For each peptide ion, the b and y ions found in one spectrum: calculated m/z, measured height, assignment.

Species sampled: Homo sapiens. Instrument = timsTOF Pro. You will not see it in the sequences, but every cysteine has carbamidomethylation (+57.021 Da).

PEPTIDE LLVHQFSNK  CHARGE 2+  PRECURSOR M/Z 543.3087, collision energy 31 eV
227.175 32 b2+
261.156 53 y2+
348.188 40 y3+
463.303 34 b4+
495.256 85 y4+
591.361 100 b5+
623.315 79 y5+
738.430 23 b6+
760.374 61 y6+
825.462 12 b7+
859.442 58 y7+
939.505 18 b8+
972.526 14 y8+

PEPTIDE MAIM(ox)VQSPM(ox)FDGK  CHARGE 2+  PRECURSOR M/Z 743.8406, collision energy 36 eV
316.169 59 b3+
319.161 37 y3+
463.204 51 b4+
562.273 44 b5+
613.265 38 y5+
690.331 24 b6+
710.318 100 y6+
797.350 35 y7+
925.408 65 y8+
1024.477 52 y9+
1171.512 24 y10+
1284.596 35 y11+

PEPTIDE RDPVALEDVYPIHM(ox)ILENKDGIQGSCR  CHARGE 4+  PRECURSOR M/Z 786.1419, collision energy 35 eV
272.135 82 b2+
326.692 51 b6++
335.150 30 y2+
391.214 27 b7++
448.727 51 b8++
468.257 40 b4+
479.203 34 y4+
498.261 26 b9++
510.748 38 y9++
539.294 59 b5+
567.770 56 y10++
579.793 44 b10++
607.262 100 y5+
652.378 28 b6+
688.833 24 y12++
720.346 22 y6+
745.375 27 y13++
753.391 30 b13++
777.367 51 y7+
781.420 20 b7+
818.893 34 y14++
826.909 38 b14++
883.451 30 b15++
887.422 57 y15++
892.394 49 y8+
896.447 40 b8+
939.993 12 b16++
992.491 39 y17++
995.516 55 b9+
1004.514 60 b17++
1061.536 6 b18++
1074.022 31 y18++
1125.583 28 b19++
1158.579 34 b10+
1181.070 37 y20++
1183.096 39 b20++
1245.591 26 y21++
1255.632 11 b11+
1263.575 6 y11+
1368.716 19 b12+

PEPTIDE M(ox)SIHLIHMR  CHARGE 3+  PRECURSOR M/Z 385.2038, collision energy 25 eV
306.159 39 y2+
403.726 75 y6++
443.218 30 y3+
490.246 53 b8++
556.302 100 y4+
669.386 41 y5+

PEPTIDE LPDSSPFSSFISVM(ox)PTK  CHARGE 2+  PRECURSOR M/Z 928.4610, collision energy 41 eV
211.144 37 b2+
248.160 47 y2+
326.171 71 b3+
345.213 100 y3+
413.203 81 b4+
492.249 66 y4+
500.235 47 b5+
597.288 8 b6+
678.349 63 y6+
744.356 18 b7+
791.433 35 y7+
831.388 50 b8+
918.420 20 b9+
938.502 31 y8+
1025.534 72 y9+
1065.489 8 b10+
1112.566 37 y10+
1178.573 29 b11+
1356.687 11 y12+
1443.719 50 y13+
1511.709 35 b14+
1645.778 8 y15+

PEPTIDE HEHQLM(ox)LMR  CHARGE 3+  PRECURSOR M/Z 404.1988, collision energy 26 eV
267.109 100 b2+
306.159 54 y2+
404.168 88 b3+
419.243 53 y3+
453.219 81 b7++
532.226 49 b4+
566.279 61 y4+
645.310 56 b5+
679.363 67 y5+
807.422 59 y6+

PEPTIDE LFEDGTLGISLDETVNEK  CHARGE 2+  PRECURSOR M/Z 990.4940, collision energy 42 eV
261.160 67 b2+
390.198 83 y3+
390.202 68 b3+
505.229 93 b4+
562.251 49 b5+
590.314 40 y5+
663.298 72 b6+
719.357 67 y6+
776.383 72 b7+
833.404 49 b8+
834.384 44 y7+
946.488 46 b9+
947.468 49 y8+
1034.500 70 y9+
1147.584 29 y10+
1204.606 32 y11+
1317.690 100 y12+

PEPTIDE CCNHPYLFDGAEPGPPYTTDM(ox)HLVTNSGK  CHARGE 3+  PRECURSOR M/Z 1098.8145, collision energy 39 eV
405.209 48 y4+
572.170 20 b4+
605.325 54 y6+
668.266 38 b11++
838.901 100 y15++
915.938 46 y17++
980.459 46 y18++
1102.002 25 y21++
1117.531 26 y10+
1207.466 10 b9+
1430.666 36 y26++
1464.567 26 b12+
1618.641 31 b14+

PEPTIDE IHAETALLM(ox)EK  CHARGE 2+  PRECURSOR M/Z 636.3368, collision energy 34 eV
251.150 83 b2+
322.187 77 b3+
423.191 83 y3+
451.230 78 b4+
536.275 58 y4+
552.278 50 b5+
623.315 90 b6+
649.359 89 y5+
720.396 47 y6+
736.399 59 b7+
821.444 51 y7+
849.483 11 b8+
950.486 100 y8+
1021.523 81 y9+